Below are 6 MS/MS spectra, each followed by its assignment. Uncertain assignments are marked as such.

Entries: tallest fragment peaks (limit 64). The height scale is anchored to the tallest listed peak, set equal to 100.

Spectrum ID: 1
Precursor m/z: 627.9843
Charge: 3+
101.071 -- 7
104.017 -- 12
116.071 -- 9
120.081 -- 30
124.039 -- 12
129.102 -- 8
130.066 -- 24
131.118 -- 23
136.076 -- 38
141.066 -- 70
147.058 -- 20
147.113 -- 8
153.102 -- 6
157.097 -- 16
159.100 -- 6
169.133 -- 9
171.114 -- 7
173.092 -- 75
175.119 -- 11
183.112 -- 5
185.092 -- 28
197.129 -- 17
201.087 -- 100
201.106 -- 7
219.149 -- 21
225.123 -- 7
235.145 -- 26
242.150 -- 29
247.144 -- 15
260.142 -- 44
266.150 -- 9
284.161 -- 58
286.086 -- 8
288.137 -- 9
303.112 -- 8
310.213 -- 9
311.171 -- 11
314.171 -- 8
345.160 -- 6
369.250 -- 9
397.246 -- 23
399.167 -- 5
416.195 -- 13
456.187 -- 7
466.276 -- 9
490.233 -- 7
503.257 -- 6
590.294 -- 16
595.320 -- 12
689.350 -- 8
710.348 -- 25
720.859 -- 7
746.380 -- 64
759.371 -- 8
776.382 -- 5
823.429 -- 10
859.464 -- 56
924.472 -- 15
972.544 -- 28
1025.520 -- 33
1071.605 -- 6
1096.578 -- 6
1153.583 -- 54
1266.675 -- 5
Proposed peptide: GE[+14.0157]LQC[+71.0371]IGATTLDEYRK
Assignment confidence: low
Peaks accounted for: 201.087 is b2, 173.092 is a2, 1153.583 is y10, 136.076 is immonium Y, 1025.520 is y8, 242.150 is internal-IGA, 710.348 is y5, 924.472 is y7, 416.195 is internal-LQC[+71.0371], 595.320 is y4, 823.429 is y6, 466.276 is y3, 147.113 is y1, 314.171 is b3, 129.102 is y1-H2O, 720.859 is y12++, 101.071 is immonium Q, 345.160 is internal-C[+71.0371]IG, 1096.578 is y9, 776.382 is y13-NH3++, 1266.675 is y11

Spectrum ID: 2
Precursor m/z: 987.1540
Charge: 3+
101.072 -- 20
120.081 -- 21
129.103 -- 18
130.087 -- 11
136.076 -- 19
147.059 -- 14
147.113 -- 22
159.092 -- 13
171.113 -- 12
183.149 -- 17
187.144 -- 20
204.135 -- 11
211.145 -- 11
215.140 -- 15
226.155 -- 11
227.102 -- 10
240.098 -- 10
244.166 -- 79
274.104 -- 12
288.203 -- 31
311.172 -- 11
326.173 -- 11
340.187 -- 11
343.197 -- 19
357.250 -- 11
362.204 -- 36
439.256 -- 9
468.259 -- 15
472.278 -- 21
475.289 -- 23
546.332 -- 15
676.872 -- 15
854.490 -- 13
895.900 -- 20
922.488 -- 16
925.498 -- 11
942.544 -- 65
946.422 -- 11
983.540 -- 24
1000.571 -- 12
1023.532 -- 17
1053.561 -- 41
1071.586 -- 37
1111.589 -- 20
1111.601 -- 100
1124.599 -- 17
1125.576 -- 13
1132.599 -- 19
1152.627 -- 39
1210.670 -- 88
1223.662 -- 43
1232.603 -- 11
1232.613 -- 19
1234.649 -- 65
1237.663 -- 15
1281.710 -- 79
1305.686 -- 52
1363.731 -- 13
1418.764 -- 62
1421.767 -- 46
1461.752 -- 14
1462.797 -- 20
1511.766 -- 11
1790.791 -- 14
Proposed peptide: TLQVDVLWLTPIYDSPQHDN[Deamidated]GYDIR
Assignment confidence: very low
Not ruled out: TLQVDVLWLTPIYDSPQ[Deamidated]HDNGYDIR - very low
Peaks accounted for, taking the likeliest candidate: 1152.627 is b10-NH3, 288.203 is y2, 101.072 is immonium Q, 895.900 is y15++, 187.144 is a2, 136.076 is immonium Y, 343.197 is b3, 215.140 is b2, 1790.791 is y15, 159.092 is immonium W, 946.422 is y16++, 326.173 is b3-NH3

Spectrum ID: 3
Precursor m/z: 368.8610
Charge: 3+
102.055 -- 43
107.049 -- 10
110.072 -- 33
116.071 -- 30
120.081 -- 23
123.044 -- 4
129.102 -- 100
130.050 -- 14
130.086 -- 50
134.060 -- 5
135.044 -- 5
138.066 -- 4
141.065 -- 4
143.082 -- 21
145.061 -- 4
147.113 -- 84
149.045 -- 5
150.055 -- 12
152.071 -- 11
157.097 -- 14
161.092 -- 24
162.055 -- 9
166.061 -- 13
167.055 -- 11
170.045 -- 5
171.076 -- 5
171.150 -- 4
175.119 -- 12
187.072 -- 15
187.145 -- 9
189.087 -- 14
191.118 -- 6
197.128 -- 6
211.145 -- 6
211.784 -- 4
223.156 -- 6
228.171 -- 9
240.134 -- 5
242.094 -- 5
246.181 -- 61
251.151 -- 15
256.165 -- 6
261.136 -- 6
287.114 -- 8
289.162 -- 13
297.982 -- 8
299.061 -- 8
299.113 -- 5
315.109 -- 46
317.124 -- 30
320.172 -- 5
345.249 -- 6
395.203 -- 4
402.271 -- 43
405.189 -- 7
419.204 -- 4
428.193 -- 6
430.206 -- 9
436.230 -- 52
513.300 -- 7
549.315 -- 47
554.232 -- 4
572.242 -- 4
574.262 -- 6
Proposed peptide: YH[Oxidation]LSGEGVVK
Assignment confidence: moderate
Peaks accounted for: 129.102 is y1-H2O, 147.113 is y1, 246.181 is y2, 130.086 is y1-NH3, 402.271 is y4, 102.055 is immonium E, 110.072 is immonium H, 317.124 is b2, 430.206 is b3, 228.171 is y2-H2O, 513.300 is y5-H2O, 345.249 is y3, 574.262 is b5, 256.165 is internal-GVV, 299.113 is b2-H2O

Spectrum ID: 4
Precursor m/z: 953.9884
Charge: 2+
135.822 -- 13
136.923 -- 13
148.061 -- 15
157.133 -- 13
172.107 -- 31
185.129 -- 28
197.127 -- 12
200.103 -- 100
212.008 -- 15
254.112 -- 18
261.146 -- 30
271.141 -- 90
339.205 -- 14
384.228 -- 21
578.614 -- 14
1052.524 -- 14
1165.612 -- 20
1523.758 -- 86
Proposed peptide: QAAITQEITEIVGGAAALE with a sodium ion in place of a proton (+21.982 Da) (unlocalised)
Assignment confidence: low
Peaks accounted for: 200.103 is b2, 271.141 is b3, 1523.758 is y15, 172.107 is a2, 261.146 is y2, 185.129 is internal-AI, 384.228 is b4, 1165.612 is y12, 254.112 is b3-NH3, 148.061 is y1, 1052.524 is y11, 157.133 is internal-AI-CO

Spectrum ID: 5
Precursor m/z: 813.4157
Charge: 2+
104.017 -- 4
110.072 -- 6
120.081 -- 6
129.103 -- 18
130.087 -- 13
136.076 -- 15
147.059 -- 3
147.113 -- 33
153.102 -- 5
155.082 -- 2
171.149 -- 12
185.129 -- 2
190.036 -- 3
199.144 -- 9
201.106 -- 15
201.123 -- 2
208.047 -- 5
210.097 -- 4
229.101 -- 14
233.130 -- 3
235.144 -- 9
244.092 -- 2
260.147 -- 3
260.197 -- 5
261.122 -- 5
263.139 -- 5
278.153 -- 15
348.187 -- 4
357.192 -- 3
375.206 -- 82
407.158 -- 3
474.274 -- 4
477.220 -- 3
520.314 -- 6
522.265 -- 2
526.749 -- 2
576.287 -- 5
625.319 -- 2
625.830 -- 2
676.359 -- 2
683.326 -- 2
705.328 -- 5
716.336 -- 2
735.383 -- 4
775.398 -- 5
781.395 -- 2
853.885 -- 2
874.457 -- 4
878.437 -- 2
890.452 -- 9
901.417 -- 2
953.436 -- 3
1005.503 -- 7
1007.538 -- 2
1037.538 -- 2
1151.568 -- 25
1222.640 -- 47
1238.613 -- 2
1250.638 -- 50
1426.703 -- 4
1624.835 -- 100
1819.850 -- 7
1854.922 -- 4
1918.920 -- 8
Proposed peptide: VVFC[+71.0371]RVDFNVPMK as its M+1 isotope
Assignment confidence: high
Peaks accounted for: 1624.835 is precursor, 375.206 is y3, 1250.638 is b10, 1222.640 is a10, 147.113 is y1, 1151.568 is b9, 129.103 is y1-H2O, 278.153 is y2, 201.106 is internal-PM-CO, 229.101 is internal-PM, 130.087 is y1-NH3, 171.149 is a2, 199.144 is b2, 890.452 is b7, 120.081 is immonium F, 576.287 is b9++, 1426.703 is y11, 735.383 is y6, 474.274 is y4, 676.359 is b5, 1037.538 is b8, 625.830 is b10++

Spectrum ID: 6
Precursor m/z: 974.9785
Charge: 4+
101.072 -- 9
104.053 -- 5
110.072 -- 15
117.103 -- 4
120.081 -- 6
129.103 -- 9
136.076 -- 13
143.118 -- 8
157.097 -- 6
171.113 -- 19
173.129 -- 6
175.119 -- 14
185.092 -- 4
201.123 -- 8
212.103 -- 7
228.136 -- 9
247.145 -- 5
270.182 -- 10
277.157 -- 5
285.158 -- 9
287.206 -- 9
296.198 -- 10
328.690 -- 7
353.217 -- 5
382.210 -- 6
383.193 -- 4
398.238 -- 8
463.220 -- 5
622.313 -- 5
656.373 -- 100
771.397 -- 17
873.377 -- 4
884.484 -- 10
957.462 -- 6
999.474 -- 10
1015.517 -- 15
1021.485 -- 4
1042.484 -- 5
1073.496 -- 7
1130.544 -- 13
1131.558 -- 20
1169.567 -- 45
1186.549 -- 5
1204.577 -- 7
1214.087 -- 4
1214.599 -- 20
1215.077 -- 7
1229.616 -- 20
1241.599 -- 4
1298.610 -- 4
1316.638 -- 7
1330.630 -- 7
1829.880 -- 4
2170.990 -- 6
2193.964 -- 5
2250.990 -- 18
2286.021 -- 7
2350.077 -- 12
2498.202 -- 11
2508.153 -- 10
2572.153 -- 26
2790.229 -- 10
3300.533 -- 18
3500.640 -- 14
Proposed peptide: LGVQTVAVDSYEHAPAMQVAHNSYVVDMLDPE[Methyl]QIR
Assignment confidence: very low
Peaks accounted for: 656.373 is y5, 1229.616 is y10, 171.113 is b2, 771.397 is y6, 1015.517 is y8, 110.072 is immonium H, 175.119 is y1, 136.076 is immonium Y, 1130.544 is y9, 2498.202 is y22, 884.484 is y7, 270.182 is b3, 228.136 is internal-VQ, 101.072 is immonium Q, 129.103 is internal-GV-CO, 143.118 is a2, 201.123 is internal-TV, 398.238 is b4, 328.690 is y5++, 157.097 is internal-GV, 173.129 is internal-TV-CO, 104.053 is immonium M, 1241.599 is b34+++, 1829.880 is y15, 1214.087 is y21++

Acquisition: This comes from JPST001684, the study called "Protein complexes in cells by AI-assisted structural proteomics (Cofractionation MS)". Species of origin: Bacillus subtilis subsp. subtilis str. 168. The protease used was trypsin. Recorded on Q Exactive.